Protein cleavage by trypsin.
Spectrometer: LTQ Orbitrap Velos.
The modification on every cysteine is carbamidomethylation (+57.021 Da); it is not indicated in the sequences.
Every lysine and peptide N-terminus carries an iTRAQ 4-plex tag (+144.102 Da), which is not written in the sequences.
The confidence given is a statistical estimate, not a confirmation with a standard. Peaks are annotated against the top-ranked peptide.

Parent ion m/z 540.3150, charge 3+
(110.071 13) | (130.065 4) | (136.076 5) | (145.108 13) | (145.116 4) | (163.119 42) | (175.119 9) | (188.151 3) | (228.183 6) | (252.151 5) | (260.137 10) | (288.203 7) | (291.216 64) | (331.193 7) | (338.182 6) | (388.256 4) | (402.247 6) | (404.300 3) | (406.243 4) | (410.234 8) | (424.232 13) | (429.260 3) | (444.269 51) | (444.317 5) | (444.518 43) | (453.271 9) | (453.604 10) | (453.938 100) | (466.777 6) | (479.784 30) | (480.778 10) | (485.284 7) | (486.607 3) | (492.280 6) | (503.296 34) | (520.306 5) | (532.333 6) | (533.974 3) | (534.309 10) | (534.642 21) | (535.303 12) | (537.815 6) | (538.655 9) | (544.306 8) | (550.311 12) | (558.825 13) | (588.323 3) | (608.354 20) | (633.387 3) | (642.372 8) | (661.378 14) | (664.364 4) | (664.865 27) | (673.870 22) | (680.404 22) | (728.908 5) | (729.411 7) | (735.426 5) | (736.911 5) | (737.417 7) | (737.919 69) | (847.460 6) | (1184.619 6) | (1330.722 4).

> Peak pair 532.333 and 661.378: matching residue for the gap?
They sit 129.045 apart, and that matches glutamate (E) (residue mass 129.043).

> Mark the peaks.
291.216 -> y1, 406.243 -> y2, 503.296 -> y3, 252.151 -> y3(2+), 479.784 -> y6(2+), 544.306 -> y7(2+), 680.404 -> y8(2+), 453.938 -> y8(3+), 260.137 -> b1, 532.333 -> b2, 661.378 -> b3, 331.193 -> b3(2+), 847.460 -> b4, 424.232 -> b4(2+), 480.778 -> b5(2+), 558.825 -> b6(2+), 664.865 -> b8(2+), 485.284 -> y3-18, 642.372 -> y4-17, 535.303 -> y7-18(2+), 550.311 -> b6-17(2+), 633.387 -> a3, 534.309 -> prec-18(3+), 534.642 -> prec-17(3+)

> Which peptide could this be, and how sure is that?
1) DKEWIRPDK (prob. 99%)